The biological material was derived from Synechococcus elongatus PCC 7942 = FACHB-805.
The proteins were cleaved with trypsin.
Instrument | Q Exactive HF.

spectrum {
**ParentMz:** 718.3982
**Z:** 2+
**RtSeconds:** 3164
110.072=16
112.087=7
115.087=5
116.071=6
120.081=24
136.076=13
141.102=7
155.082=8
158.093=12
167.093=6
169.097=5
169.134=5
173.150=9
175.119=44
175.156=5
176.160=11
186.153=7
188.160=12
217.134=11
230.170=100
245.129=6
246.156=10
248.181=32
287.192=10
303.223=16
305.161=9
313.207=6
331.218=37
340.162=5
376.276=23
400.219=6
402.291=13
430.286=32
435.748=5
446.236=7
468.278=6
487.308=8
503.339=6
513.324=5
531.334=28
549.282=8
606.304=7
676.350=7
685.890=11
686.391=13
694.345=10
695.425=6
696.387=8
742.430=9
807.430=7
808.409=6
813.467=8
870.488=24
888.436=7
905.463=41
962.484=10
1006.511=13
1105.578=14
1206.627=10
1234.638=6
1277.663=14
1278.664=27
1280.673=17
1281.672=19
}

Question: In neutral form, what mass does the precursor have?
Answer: In daltons, 1434.782, from (m/z − 1.00728) × 2.

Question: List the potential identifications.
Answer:
1. [TMT6plex]-TVTPGGAGPFFR (almost certain, 99%)

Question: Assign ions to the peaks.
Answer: Imm-R-NH3 (112.087) | Imm-F (120.081) | internal-PG (155.082) | y1-NH3+ (158.093) | y1+ (175.119) | internal-PF-CO (217.134) | intact tag (230.170) | internal-PF (245.129) | a1+ (303.223) | y2-NH3+ (305.161) | b1+ (331.218) | internal-PGGAG (340.162) | a2+ (402.291) | b2+ (430.286) | a3+ (503.339) | b3-H2O+ (513.324) | b3+ (531.334) | y4-NH3+ (549.282) | y5-NH3+ (606.304) | b6+ (742.430) | y8+ (808.409) | b7+ (813.467) | b8+ (870.488) | y9-NH3+ (888.436) | y9+ (905.463) | y10+ (1006.511) | y11+ (1105.578)

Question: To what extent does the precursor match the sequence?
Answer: From the calculated m/z, 718.3984, an error of -0.3 ppm follows.

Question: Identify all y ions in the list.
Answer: y1, y8, y9, y10 and y11.

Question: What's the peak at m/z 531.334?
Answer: m/z 531.334 = b3+; the first 3 residues (TVT), charge 1+.

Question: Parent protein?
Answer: Uncharacterized protein (Synpcc7942_0317, Q31RH0), residues 44 to 55 (not unique: other genes encoding it, 3).